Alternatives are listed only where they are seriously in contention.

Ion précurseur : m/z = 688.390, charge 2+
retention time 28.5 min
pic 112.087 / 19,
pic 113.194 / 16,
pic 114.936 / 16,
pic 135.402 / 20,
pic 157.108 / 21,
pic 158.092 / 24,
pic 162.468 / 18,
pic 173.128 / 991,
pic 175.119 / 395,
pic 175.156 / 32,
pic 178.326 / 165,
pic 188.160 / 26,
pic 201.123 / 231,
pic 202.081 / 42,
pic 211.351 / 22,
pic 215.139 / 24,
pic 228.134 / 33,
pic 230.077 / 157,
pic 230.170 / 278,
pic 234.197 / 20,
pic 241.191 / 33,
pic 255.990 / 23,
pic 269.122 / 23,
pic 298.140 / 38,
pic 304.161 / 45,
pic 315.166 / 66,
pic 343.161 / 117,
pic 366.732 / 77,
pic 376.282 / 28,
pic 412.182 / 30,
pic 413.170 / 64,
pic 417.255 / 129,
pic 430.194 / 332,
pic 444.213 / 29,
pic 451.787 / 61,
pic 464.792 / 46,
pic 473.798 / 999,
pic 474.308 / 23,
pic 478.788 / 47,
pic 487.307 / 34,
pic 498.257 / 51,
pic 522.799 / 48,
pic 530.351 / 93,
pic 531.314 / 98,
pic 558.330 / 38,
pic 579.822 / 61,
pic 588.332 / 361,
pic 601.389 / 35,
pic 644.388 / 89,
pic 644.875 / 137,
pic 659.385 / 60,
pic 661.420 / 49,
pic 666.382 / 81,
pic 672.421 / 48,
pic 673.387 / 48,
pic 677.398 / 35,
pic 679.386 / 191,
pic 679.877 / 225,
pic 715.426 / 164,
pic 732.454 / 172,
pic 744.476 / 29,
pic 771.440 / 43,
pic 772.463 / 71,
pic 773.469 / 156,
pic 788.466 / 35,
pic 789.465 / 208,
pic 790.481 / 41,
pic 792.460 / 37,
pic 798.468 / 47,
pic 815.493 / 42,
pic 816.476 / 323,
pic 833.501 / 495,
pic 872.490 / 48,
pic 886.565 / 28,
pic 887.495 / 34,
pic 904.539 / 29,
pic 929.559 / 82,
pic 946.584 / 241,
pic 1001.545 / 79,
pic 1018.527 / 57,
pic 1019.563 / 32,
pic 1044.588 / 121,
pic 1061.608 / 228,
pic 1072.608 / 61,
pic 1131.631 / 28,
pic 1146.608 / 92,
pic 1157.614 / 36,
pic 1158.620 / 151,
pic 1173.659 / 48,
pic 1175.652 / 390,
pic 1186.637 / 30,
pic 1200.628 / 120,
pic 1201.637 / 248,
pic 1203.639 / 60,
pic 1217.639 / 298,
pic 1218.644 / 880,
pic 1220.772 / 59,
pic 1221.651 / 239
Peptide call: SLNDITAK[+229.1629]ER, probability 99%
Formula: C55[13C]4H103N16[15N]O20
Explained intensity: 65%
Cleavages seen: 9 of 9
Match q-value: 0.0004
Precursor neutral mass: 1374.765 Da
Fragment annotation:
175.119,y1
304.161,y2
661.420,y3
732.454,y4
833.501,y5
417.255,y5++
946.584,y6
473.798,y6++
1061.608,y7
531.314,y7++
1175.652,y8
588.332,y8++
644.875,y9++
201.123,b2
315.166,b3
430.194,b4
1072.608,b8
157.108,y1-H2O
158.092,y1-NH3
644.388,y3-NH3
715.426,y4-NH3
815.493,y5-H2O
816.476,y5-NH3
929.559,y6-NH3
464.792,y6-H2O++
1044.588,y7-NH3
522.799,y7-NH3++
1158.620,y8-NH3
579.822,y8-NH3++
298.140,b3-NH3
412.182,b4-H2O
413.170,b4-NH3
173.128,a2
679.386,p-H2O++
679.877,p-NH3++
202.081,ND-CO internal
215.139,IT internal
228.134,LN internal
230.077,ND internal
343.161,LND internal
487.307,K[+229.1629]E internal
530.351,TAK[+229.1629] internal
112.087,imm(R-NH3)
230.170,whole tag

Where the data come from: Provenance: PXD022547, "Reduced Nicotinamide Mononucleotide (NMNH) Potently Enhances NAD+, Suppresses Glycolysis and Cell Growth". Sample origin: Homo sapiens. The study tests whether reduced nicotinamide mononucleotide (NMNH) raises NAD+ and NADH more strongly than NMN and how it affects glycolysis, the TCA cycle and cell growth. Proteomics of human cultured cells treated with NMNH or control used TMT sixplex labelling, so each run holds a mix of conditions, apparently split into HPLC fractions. The sample: material: cultured cells. For digestion, trypsin was used. Data were collected with HCD fragmentation on Orbitrap Fusion Lumos.